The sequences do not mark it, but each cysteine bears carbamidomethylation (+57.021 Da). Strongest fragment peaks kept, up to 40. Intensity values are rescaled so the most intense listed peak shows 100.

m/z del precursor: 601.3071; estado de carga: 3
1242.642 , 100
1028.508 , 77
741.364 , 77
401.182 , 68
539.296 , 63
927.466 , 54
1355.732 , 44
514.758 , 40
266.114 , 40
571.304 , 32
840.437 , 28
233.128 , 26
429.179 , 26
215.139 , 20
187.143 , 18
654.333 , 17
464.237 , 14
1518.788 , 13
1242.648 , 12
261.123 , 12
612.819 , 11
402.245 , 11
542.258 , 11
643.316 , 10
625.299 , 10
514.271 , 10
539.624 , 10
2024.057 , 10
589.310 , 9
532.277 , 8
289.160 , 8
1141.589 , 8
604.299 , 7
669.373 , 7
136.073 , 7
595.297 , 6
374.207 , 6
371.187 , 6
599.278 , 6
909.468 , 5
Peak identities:
289.160 y2 +NR
402.245 y3 +I
539.296 y4 +H
654.333 y5 +D
741.364 y6 +S
371.187 y6^2
840.437 y7 +V
927.466 y8 +S
464.237 y8^2
1028.508 y9 +T
514.758 y9^2
1141.589 y10 +L
571.304 y10^2
1242.642 y11 +T
1355.732 y12 +L
1518.788 y13 +Y
909.468 y8-H2O
612.819 y11-H2O^2
669.373 y12-H2O^2
266.114 b3-H2O
429.179 b4-H2O
542.258 b5-H2O
643.316 b6-H2O
595.297 precursor-H2O^3
187.143 int. LT-CO
215.139 int. LT
233.128 int. PY-CO
261.123 int. PY
374.207 int. PYL
Candidates:
#1 EGPYLTLTSVSDHINR	99%
Modified residues: none; Error: -0.6 ppm; Share of listed intensity explained: 83%; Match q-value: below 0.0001

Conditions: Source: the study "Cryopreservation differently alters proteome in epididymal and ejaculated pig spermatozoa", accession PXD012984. The sample was taken from Sus scrofa domesticus. Sample details: material: spermatozoa. Peptides were generated by digestion with trypsin. Acquisition was done on TripleTOF 5600.